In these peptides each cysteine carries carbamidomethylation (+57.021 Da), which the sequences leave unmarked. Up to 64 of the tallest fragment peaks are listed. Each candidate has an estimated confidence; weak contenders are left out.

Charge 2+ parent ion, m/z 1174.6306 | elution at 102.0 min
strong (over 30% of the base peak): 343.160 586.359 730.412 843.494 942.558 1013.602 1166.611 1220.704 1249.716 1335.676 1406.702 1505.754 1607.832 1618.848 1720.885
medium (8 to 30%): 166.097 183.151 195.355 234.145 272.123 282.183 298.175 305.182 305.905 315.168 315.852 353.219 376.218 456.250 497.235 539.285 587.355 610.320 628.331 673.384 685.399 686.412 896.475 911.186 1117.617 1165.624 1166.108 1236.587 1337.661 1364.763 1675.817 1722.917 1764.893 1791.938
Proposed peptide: N[Deamidated]GVALTALDQDHVAVLGSPLAASK - 99%
Modifications: deamidation on N1
Error: +3.5 ppm
Intensity explained: 74%
Protein's organism: Homo sapiens
Residues whose order the peaks leave open: N1-V3, D9-Q10, P19-L20, S23-K24
Peak labels:
234.145 y2
272.123 b3
282.183 int(PLA)
298.175 int(SPL)
305.182 y3
315.168 a4
343.160 b4
353.219 int(PLAA)
376.218 y4
456.250 b5
539.285 b6-H2O
586.359 y6
610.320 b7-H2O
628.331 b7
673.384 y7
730.412 y8
843.494 y9
896.475 y18 2+
942.558 y10
1013.602 y11
1165.624 parent-H2O 2+
1166.108 parent-NH3 2+
1236.587 b12
1249.716 y13
1335.676 b13
1364.763 y14
1406.702 b14
1505.754 b15
1607.832 y16
1618.848 b16
1791.938 y18

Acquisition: Biological source: Homo sapiens. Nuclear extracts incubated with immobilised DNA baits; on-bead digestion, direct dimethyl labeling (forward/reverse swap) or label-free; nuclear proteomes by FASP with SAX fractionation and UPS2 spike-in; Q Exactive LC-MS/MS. Sample details: treatment: SP1 motif DNA; method: label-free; digestion: trypsin and LysC. Digestion protease: trypsin. Fragmentation technique: HCD.